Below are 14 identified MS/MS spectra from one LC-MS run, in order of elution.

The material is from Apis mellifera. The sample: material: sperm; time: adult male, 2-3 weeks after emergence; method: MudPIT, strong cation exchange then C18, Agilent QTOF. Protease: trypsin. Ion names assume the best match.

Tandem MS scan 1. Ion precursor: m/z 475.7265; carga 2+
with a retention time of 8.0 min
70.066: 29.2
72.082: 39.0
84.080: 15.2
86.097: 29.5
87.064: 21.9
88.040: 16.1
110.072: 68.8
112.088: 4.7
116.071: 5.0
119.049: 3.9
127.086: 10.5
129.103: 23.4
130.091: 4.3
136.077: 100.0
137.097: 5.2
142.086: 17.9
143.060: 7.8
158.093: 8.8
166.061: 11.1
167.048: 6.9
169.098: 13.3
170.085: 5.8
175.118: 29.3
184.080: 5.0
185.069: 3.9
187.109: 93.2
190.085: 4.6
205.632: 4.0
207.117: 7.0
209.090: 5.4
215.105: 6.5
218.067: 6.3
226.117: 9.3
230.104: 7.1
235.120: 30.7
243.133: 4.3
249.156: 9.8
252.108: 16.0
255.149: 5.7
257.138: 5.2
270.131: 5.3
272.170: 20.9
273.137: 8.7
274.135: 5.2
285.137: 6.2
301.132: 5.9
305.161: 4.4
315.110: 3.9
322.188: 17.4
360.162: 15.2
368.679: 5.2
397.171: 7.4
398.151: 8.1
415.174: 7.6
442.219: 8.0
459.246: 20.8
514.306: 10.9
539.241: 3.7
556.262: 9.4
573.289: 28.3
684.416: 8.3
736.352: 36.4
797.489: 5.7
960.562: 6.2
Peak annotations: 175.12 y1 | 322.19 y2 | 459.25 y3 | 573.29 y4 | 736.35 y5 | 368.68 y5^2 | 215.11 b2 | 158.09 y1-17 | 305.16 y2-17 | 442.22 y3-17 | 556.26 y4-17 | 88.04 a1 | 187.11 a2 | 252.11 int(NH) | 257.14 int(HF-28) | 285.14 int(HF) | 415.17 int(YNH) | 72.08 imm. V | 110.07 imm. H | 112.09 imm. R-17 | 136.08 imm. Y
Plausible peptides:
  DVYNHFR, 99%
Monoisotopic mass: 949.4406 Da; Precursor error: -2.3 ppm; Backbone bonds with an ion: 5 of 6; Protein match: Multiple inositol polyphosphate phosphatase 1 (LOC724619, A0A7M7MSW0); Location: 348-354; Measured neutral mass: 949.438 Da

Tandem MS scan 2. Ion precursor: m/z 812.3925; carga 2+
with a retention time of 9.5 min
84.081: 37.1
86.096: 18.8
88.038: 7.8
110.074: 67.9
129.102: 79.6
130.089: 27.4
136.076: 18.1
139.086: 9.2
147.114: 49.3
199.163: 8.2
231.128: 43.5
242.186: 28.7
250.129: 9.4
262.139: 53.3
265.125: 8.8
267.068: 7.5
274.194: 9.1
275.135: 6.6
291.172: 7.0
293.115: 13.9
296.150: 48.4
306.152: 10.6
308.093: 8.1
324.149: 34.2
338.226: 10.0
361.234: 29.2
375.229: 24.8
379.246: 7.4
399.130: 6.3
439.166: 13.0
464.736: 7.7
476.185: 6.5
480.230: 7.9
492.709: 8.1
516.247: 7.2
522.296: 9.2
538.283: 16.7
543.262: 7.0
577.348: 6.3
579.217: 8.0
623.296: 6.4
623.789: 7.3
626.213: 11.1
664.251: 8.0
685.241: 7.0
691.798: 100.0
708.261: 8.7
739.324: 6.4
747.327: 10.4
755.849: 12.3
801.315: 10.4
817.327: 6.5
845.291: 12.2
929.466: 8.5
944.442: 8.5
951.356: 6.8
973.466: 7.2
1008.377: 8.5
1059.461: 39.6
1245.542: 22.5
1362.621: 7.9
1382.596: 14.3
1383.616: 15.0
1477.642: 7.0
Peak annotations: 147.11 y1 | 262.14 y2 | 375.23 y3 | 538.28 y4 | 944.44 y7 | 1059.46 y8 | 1245.54 y9 | 623.30 y9^2 | 1382.60 y10 | 691.80 y10^2 | 755.85 y11^2 | 242.19 b2 | 379.25 b3 | 1362.62 b10 | 1477.64 b11 | 739.32 b11^2 | 129.10 y1-18 | 130.09 y1-17 | 747.33 y11-17^2 | 361.23 b3-18 | 293.12 int(YE) | 296.15 int(HW-28) | 324.15 int(HW) | 439.17 int(HWN(+0.98)) | 579.22 int(WN(+0.98)NY) | 84.08 imm. K-17 | 86.10 imm. L/I | 88.04 imm. D | 110.07 imm. H | 136.08 imm. Y | 623.79 y9^2 isotope | 1383.62 y10 isotope
Plausible peptides:
  IKHWN(+0.98)NYEYIDK, 90%
  IKHWNN(+0.98)YEYIDK, 5%
The fragments leave the site open.
Monoisotopic mass: 1622.7729 Da; Precursor error: -1.5 ppm; Backbone bonds with an ion: 9 of 11; Protein match: Multiple inositol polyphosphate phosphatase 1 (100578307, A0A7M7G9X0); Location: 113-124; Measured neutral mass: 1622.770 Da

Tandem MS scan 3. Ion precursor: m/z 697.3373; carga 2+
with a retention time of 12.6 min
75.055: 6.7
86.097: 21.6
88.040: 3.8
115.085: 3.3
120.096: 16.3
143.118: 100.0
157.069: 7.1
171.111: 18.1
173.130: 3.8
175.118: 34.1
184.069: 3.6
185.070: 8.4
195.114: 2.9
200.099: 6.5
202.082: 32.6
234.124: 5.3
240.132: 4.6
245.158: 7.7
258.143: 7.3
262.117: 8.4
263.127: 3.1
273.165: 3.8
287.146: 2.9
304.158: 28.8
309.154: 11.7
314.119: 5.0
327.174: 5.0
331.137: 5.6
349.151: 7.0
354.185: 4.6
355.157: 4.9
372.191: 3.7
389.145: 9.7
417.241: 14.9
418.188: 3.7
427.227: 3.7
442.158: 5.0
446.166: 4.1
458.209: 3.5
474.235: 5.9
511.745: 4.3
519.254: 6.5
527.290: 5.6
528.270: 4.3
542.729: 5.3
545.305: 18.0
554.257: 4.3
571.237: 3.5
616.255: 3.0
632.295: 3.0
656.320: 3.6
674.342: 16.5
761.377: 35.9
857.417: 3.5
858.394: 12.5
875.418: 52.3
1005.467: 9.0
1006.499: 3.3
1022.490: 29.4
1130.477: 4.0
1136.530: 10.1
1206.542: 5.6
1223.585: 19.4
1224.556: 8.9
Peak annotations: 175.12 y1 | 304.16 y2 | 417.24 y3 | 545.31 y4 | 674.34 y5 | 761.38 y6 | 875.42 y7 | 1022.49 y8 | 511.75 y8^2 | 1136.53 y9 | 1223.59 y10 | 171.11 b2 | 258.14 b3 | 372.19 b4 | 519.25 b5 | 527.29 y4-18 | 528.27 y4-17 | 656.32 y5-18 | 857.42 y7-18 | 858.39 y7-17 | 1005.47 y8-17 | 1206.54 y10-17 | 240.13 b3-18 | 354.19 b4-18 | 355.16 b4-17 | 616.26 b6-17 | 143.12 a2 | 184.07 int(SN-18) | 202.08 int(SN) | 234.12 int(NF-28) | 262.12 int(NF) | 331.14 int(SNF-18) | 349.15 int(SNF) | 86.10 imm. L/I
Plausible peptides:
  GISNFNSEQIER, 99%
Monoisotopic mass: 1392.6634 Da; Precursor error: -2.4 ppm; Backbone bonds with an ion: 10 of 11; Protein match: Aldose reductase (551968, A0A7M7RB96); Location: 162-173; Measured neutral mass: 1392.660 Da; Specificity: one end was not made by the enzyme

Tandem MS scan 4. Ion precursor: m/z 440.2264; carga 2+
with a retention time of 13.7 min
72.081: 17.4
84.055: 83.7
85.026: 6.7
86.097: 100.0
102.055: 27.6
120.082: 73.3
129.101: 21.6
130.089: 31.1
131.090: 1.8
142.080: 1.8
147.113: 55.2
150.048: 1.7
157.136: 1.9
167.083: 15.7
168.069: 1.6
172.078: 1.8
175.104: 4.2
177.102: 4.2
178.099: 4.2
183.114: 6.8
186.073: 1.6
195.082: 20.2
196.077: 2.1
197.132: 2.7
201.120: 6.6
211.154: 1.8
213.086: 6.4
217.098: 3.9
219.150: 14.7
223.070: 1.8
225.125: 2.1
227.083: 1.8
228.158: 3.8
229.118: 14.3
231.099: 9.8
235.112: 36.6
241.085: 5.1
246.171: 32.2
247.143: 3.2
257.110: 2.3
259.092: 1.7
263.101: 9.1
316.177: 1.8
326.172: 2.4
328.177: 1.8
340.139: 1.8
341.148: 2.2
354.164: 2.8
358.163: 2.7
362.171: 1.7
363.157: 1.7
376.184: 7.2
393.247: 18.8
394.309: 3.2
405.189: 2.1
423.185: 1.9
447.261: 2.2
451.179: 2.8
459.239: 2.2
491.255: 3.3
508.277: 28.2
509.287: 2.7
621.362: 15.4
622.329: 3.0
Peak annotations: 147.11 y1 | 393.25 y3 | 508.28 y4 | 621.36 y5 | 259.09 b2 | 129.10 y1-18 | 130.09 y1-17 | 491.26 y4-17 | 241.09 b2-18 | 354.16 b3-18 | 102.06 a1 | 231.10 a2 | 201.12 int(LD-28) | 219.15 int(FV-28) | 229.12 int(LD) | 235.11 int(DF-28) | 247.14 int(FV) | 263.10 int(DF) | 358.16 int(ELD) | 362.17 int(DFV) | 376.18 int(LDF) | 72.08 imm. V | 86.10 imm. L/I | 120.08 imm. F | 131.09 y1-17 isotope | 509.29 y4 isotope
Plausible peptides:
  EELDFVK, 99%
Monoisotopic mass: 878.4385 Da; Precursor error: -0.3 ppm; Backbone bonds with an ion: 4 of 6; Measured neutral mass: 878.438 Da; Specificity: one end was not made by the enzyme

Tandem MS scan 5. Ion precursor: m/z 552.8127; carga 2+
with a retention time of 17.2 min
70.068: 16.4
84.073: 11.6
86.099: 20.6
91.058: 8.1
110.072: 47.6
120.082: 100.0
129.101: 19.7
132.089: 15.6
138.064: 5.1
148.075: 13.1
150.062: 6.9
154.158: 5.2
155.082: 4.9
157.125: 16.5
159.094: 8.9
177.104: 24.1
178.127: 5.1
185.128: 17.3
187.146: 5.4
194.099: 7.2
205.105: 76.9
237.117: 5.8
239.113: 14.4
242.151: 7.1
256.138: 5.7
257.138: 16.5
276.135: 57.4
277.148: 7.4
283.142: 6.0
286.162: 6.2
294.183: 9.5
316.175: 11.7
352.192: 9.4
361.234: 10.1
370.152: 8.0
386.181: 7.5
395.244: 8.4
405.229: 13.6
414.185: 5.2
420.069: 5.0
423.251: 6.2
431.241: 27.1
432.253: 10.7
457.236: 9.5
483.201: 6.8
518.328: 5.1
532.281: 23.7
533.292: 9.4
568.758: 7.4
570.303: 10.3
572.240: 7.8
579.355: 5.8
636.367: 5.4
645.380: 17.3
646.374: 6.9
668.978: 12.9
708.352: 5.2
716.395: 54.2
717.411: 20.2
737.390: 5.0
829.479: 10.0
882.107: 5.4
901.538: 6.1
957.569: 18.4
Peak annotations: 294.18 y2 | 431.24 y3 | 532.28 y4 | 645.38 y5 | 716.40 y6 | 829.48 y7 | 957.57 y9 | 205.11 b2 | 276.14 b3 | 129.10 y1-18 | 277.15 y2-17 | 177.10 a2 | 185.13 int(AL) | 239.11 int(TH) | 242.15 int(GAL) | 386.18 int(THF) | 86.10 imm. L/I | 110.07 imm. H | 120.08 imm. F | 533.29 y4 isotope | 646.37 y5 isotope
Plausible peptides:
  FGALALTHFK, 99%
Monoisotopic mass: 1103.6128 Da; Precursor error: -1.7 ppm; Backbone bonds with an ion: 8 of 9; Protein match: 4-aminobutyrate aminotransferase, mitochondrial isoform X2 (412177, A0A7M7R9N0); Location: 214-223; Measured neutral mass: 1103.611 Da; Specificity: one end was not made by the enzyme

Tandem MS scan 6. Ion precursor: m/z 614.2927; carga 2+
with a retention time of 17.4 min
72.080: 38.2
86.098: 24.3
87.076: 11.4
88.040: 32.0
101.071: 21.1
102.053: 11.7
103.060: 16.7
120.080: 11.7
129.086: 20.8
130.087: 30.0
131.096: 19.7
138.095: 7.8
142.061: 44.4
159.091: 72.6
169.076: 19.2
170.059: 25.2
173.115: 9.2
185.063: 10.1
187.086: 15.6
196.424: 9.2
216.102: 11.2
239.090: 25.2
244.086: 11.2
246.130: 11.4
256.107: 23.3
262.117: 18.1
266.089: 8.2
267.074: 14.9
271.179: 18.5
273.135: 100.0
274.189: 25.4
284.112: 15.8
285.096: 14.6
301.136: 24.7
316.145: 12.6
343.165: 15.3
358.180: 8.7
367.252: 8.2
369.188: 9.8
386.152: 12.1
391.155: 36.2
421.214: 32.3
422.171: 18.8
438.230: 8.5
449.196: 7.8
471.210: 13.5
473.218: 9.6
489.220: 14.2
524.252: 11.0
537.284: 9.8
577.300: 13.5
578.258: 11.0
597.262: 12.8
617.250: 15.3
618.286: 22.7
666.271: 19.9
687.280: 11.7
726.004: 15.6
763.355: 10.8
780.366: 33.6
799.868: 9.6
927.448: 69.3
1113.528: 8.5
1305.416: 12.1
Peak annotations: 438.23 y3 | 537.28 y4 | 780.37 y6 | 927.45 y7 | 1113.53 y8 | 301.14 b2 | 130.09 y1-17 | 421.21 y3-17 | 763.36 y6-17 | 284.11 b2-17 | 273.14 a2 | 391.16 int(FNE) | 471.21 int(NEVQ) | 72.08 imm. V | 101.07 imm. Q | 102.05 imm. E | 120.08 imm. F | 159.09 imm. W
Plausible peptides:
  NWFNEVQYK, 99%
Monoisotopic mass: 1226.5720 Da; Precursor error: -1.0 ppm; Backbone bonds with an ion: 5 of 8; Measured neutral mass: 1226.571 Da; Specificity: one end was not made by the enzyme

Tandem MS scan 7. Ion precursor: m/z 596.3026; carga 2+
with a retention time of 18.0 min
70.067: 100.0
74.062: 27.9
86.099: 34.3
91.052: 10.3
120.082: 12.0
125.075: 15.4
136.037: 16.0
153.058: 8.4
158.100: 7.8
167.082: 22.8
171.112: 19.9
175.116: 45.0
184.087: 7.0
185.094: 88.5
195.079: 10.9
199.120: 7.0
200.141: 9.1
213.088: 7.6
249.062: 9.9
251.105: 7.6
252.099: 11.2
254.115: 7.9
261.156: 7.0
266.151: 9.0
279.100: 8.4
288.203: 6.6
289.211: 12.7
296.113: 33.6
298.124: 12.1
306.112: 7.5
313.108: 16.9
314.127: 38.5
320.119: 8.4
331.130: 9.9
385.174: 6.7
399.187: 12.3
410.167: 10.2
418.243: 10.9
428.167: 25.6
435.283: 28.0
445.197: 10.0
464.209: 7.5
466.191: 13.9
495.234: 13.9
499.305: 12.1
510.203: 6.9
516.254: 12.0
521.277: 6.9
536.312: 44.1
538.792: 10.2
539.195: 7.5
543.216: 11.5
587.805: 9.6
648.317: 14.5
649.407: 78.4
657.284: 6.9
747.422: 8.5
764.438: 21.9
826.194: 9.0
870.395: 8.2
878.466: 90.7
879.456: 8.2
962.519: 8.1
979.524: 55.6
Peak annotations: 175.12 y1 | 288.20 y2 | 435.28 y3 | 536.31 y4 | 649.41 y5 | 764.44 y6 | 878.47 y7 | 979.52 y8 | 538.79 y9^2 | 213.09 b2 | 314.13 b3 | 428.17 b4 | 543.22 b5 | 418.24 y3-17 | 747.42 y6-17 | 962.52 y8-17 | 195.08 b2-18 | 296.11 b3-18 | 410.17 b4-18 | 185.09 a2 | 587.81 precursor-17^2 | 261.16 int(FL) | 331.13 int(TND) | 70.07 imm. P | 74.06 imm. T | 86.10 imm. L/I | 120.08 imm. F | 879.46 y7 isotope
Plausible peptides:
  DPTNDLTFLR, 99%
Monoisotopic mass: 1190.5932 Da; Precursor error: -2.1 ppm; Backbone bonds with an ion: 9 of 9; Protein match: Dynein light chain roadblock (726176, A0A7M7IH63); Location: 62-71; Measured neutral mass: 1190.591 Da; Specificity: one end was not made by the enzyme

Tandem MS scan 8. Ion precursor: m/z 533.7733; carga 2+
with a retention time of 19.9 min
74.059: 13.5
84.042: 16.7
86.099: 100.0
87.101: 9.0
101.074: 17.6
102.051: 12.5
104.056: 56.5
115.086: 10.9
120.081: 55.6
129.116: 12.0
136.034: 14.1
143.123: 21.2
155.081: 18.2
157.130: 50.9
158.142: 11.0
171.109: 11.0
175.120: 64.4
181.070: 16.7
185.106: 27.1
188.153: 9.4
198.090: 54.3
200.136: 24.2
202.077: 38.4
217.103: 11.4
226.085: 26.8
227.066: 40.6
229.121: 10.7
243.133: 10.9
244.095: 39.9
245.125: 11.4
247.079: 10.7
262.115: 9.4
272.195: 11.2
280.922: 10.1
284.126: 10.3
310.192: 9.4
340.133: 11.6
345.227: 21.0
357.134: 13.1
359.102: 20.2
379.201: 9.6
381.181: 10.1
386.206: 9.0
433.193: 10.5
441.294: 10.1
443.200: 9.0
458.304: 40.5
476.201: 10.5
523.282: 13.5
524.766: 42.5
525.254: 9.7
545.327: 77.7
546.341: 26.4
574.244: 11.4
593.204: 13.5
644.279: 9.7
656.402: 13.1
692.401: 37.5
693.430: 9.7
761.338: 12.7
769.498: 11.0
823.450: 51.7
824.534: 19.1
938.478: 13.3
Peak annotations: 175.12 y1 | 345.23 y3 | 458.30 y4 | 545.33 y5 | 692.40 y6 | 823.45 y7 | 938.48 y8 | 244.10 b2 | 441.29 y4-17 | 226.09 b2-18 | 227.07 b2-17 | 357.13 b3-18 | 761.34 b7-18 | 101.07 a1 | 524.77 precursor-18^2 | 525.25 precursor-17^2 | 171.11 int(LG) | 247.08 int(DM) | 84.04 imm. Q-17 | 86.10 imm. L/I | 120.08 imm. F | 129.12 imm. R | 87.10 imm. L/I isotope
Plausible peptides:
  QDMFSLGIR, 99%
Monoisotopic mass: 1065.5277 Da; Precursor error: +4.1 ppm; Backbone bonds with an ion: 7 of 8; Protein match: Multiple inositol polyphosphate phosphatase 1 (LOC724619, A0A7M7MSW0); Location: 169-177; Measured neutral mass: 1065.532 Da

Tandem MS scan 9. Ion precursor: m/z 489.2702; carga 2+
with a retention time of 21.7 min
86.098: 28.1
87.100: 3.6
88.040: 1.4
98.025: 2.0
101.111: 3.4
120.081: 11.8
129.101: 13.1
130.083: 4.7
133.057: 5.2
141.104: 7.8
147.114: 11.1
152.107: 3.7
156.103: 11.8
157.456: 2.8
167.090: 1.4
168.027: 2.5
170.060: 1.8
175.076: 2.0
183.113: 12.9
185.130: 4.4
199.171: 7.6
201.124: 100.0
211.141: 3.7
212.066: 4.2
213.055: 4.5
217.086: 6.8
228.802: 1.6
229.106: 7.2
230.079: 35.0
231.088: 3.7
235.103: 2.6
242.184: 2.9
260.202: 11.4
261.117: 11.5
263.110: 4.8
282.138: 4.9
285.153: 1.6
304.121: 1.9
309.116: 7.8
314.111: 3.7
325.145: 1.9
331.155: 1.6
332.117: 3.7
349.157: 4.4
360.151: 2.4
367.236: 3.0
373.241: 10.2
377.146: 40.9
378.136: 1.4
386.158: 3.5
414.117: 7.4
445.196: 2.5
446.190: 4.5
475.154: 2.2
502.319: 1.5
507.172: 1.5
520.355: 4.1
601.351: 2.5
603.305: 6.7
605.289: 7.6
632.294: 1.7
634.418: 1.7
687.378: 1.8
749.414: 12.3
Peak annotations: 147.11 y1 | 260.20 y2 | 520.36 y4 | 749.41 y6 | 129.10 y1-18 | 130.08 y1-17 | 242.18 y2-18 | 88.04 a1 | 201.12 a2 | 377.15 int(DNF) | 86.10 imm. L/I | 120.08 imm. F | 87.10 imm. L/I isotope
Plausible peptides:
  DIDNFLLK, 85%
  something unlisted, 15%
Monoisotopic mass: 976.5229 Da; Precursor error: +3.0 ppm; Backbone bonds with an ion: 4 of 7; Protein match: Enolase (LOC552678, A0A7M7SRI2); Location: 90-97; Measured neutral mass: 976.526 Da; Specificity: one end was not made by the enzyme

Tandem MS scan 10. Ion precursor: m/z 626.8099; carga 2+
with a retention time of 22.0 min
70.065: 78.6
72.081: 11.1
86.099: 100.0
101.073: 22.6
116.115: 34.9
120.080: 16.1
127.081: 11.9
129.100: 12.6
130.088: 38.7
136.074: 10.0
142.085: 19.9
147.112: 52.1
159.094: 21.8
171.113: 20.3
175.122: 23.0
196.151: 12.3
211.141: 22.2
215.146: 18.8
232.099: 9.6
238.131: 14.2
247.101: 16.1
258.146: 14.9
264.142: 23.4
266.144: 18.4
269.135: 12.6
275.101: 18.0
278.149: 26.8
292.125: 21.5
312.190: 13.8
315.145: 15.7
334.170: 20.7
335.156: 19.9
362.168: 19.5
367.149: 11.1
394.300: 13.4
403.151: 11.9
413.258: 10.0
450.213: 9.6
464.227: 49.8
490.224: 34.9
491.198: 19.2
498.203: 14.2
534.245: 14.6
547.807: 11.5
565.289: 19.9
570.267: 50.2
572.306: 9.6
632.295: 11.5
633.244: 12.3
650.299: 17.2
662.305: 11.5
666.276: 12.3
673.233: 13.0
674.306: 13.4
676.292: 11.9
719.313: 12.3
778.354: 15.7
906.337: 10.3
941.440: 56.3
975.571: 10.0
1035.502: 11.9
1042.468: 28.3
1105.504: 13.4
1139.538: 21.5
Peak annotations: 147.11 y1 | 278.15 y2 | 464.23 y3 | 650.30 y4 | 778.35 y5 | 941.44 y6 | 1042.47 y7 | 1139.54 y8 | 570.27 y8^2 | 211.14 b2 | 312.19 b3 | 129.10 y1-18 | 130.09 y1-17 | 632.30 y4-18 | 292.13 int(YQ) | 315.15 int(QW) | 362.17 int(PTY) | 490.22 int(PTYQ) | 676.29 int(PTYQW) | 70.07 imm. P | 86.10 imm. L/I | 101.07 imm. Q | 136.07 imm. Y | 159.09 imm. W
Plausible peptides:
  IPTYQWWMK, 99%
Monoisotopic mass: 1251.6111 Da; Precursor error: -4.6 ppm; Backbone bonds with an ion: 8 of 8; Measured neutral mass: 1251.605 Da

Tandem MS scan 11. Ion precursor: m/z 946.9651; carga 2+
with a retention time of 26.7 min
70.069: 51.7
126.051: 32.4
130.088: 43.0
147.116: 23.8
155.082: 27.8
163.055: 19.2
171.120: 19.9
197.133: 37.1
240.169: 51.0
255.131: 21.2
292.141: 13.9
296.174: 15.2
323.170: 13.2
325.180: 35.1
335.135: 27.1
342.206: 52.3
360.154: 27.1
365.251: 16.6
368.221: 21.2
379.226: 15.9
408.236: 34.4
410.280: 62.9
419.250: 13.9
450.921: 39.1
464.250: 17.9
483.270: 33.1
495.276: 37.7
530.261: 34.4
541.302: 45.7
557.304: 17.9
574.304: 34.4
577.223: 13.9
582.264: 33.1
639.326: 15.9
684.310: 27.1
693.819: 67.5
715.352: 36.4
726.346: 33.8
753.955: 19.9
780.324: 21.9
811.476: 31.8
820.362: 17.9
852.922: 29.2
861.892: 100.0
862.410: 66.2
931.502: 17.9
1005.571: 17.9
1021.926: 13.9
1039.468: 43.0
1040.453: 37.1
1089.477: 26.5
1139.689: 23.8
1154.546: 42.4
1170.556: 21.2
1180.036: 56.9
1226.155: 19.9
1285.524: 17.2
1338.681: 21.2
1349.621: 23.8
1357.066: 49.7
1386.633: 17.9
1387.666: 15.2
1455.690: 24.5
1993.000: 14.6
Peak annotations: 639.33 y5 | 726.35 y6 | 1039.47 y9 | 1285.52 y11 | 1455.69 y13 | 861.89 y16^2 | 325.18 b4 | 495.28 b6 | 852.92 y16-18^2 | 240.17 a3 | 360.15 int(LMD)
Plausible peptides:
  GLPGLGLMDPSESPYFGR, 99%
Monoisotopic mass: 1891.9138 Da; Precursor error: +1.0 ppm; Backbone bonds with an ion: 8 of 17; Protein match: Uncharacterized protein LOC107964493 (LOC107964493, A0A7M7IG91); Location: 505-522; Measured neutral mass: 1891.916 Da; Specificity: one end was not made by the enzyme

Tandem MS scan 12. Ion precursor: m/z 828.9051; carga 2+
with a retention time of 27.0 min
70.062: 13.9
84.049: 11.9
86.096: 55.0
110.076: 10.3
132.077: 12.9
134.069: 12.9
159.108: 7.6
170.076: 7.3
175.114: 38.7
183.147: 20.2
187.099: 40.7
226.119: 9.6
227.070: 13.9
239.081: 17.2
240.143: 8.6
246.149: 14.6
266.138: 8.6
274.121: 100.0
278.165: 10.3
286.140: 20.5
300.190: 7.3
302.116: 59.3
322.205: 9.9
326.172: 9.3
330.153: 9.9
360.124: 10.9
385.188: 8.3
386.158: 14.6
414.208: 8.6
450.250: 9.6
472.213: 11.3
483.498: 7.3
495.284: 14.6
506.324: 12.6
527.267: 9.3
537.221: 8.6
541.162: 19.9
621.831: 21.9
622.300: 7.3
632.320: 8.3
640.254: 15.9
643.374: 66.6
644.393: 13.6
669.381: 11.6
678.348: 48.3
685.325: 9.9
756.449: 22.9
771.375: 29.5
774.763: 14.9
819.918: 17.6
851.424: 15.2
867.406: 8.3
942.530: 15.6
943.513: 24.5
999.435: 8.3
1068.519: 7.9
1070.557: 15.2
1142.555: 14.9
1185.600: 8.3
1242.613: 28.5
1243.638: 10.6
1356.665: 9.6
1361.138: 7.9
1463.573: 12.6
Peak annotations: 175.11 y1 | 246.15 y2 | 506.32 y4 | 643.37 y5 | 756.45 y6 | 942.53 y8 | 1070.56 y9 | 1185.60 y10 | 1242.61 y11 | 621.83 y11^2 | 678.35 y12^2 | 771.38 y13^2 | 302.12 b2 | 472.21 b4 | 527.27 y9-17^2 | 274.12 a2 | 819.92 precursor-18^2 | 286.14 int(LGD) | 86.10 imm. L/I
Plausible peptides:
  DWLGDQDAIHFLAR, 99%
Monoisotopic mass: 1655.8056 Da; Precursor error: -6.0 ppm; Backbone bonds with an ion: 11 of 13; Protein match: Succinate dehydrogenase [ubiquinone] flavoprotein subunit, mitochondrial (408734, A0A7M7M0E1); Location: 130-143; Measured neutral mass: 1655.796 Da; Specificity: one end was not made by the enzyme

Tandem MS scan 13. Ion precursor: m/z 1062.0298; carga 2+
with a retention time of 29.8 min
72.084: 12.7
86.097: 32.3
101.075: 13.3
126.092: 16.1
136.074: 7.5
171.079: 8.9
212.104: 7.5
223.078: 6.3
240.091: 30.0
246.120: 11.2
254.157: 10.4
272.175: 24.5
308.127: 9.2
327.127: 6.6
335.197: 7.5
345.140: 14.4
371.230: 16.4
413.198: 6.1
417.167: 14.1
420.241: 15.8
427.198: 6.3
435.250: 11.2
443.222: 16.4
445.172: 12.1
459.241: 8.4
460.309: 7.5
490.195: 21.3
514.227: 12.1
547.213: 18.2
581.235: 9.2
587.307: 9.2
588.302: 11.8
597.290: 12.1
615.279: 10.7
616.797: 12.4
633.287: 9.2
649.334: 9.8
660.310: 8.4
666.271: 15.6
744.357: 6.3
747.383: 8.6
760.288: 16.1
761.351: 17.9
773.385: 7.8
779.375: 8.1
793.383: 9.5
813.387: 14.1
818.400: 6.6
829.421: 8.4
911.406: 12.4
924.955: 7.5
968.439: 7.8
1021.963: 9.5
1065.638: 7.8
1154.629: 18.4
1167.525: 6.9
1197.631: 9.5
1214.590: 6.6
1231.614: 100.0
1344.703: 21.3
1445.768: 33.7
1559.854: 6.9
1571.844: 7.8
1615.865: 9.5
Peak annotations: 272.18 y2 | 1231.61 y10 | 1344.70 y11 | 1445.77 y12 | 1615.87 y14 | 345.14 b3 | 779.38 b7 | 254.16 y2-18 | 1214.59 y10-17 | 924.96 y16-17^2 | 240.09 b2-18 | 327.13 b3-18 | 490.20 b4-18 | 547.21 b5-18 | 660.31 b6-18 | 761.35 b7-18 | 308.13 int(SYG) | 443.22 int(TNNI) | 86.10 imm. L/I | 136.07 imm. Y
Plausible peptides:
  EQSYGLTLPSWTNNIFPR, 90%
Monoisotopic mass: 2122.0484 Da; Precursor error: -1.6 ppm; Backbone bonds with an ion: 6 of 17; Measured neutral mass: 2122.045 Da; Specificity: one end was not made by the enzyme

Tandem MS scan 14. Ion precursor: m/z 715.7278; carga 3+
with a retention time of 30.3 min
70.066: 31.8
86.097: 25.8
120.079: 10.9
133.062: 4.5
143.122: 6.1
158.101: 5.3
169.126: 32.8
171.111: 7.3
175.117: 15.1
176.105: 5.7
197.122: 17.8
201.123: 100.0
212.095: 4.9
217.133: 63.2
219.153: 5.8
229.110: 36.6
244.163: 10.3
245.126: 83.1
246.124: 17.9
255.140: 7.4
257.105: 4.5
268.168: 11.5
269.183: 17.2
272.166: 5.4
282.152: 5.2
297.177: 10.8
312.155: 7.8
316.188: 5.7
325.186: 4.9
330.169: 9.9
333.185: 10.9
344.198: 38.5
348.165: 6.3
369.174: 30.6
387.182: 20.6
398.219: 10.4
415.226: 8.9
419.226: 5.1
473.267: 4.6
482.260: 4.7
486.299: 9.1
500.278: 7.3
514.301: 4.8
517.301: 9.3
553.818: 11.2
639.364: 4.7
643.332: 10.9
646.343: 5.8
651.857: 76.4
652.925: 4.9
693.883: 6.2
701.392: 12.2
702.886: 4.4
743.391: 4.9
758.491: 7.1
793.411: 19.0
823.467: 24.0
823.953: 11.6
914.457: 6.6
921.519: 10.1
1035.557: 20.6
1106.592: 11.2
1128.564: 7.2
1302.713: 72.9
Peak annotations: 175.12 y1 | 333.19 y3 | 517.30 y5 | 646.34 y6 | 793.41 y7 | 921.52 y8 | 1035.56 y9 | 1106.59 y10 | 553.82 y10^2 | 1302.71 y12 | 651.86 y12^2 | 701.39 y13^2 | 823.47 y15^2 | 229.11 b2 | 330.17 b3 | 387.18 b4 | 500.28 b5 | 245.13 y2-17 | 643.33 y12-17^2 | 312.16 b3-18 | 369.17 b4-18 | 482.26 b5-18 | 201.12 a2 | 171.11 int(GL) | 268.17 int(GLP) | 344.20 int(PFV) | 415.23 int(GLPF) | 70.07 imm. P | 86.10 imm. L/I | 120.08 imm. F
Plausible peptides:
  DITGLPFVPVANKFEALASR, 99%
Monoisotopic mass: 2144.1630 Da; Precursor error: -0.7 ppm; Backbone bonds with an ion: 14 of 19; Protein match: fumarate hydratase (LOC724321, A0A7M7MPS0); Location: 299-318; Measured neutral mass: 2144.162 Da; Specificity: one end was not made by the enzyme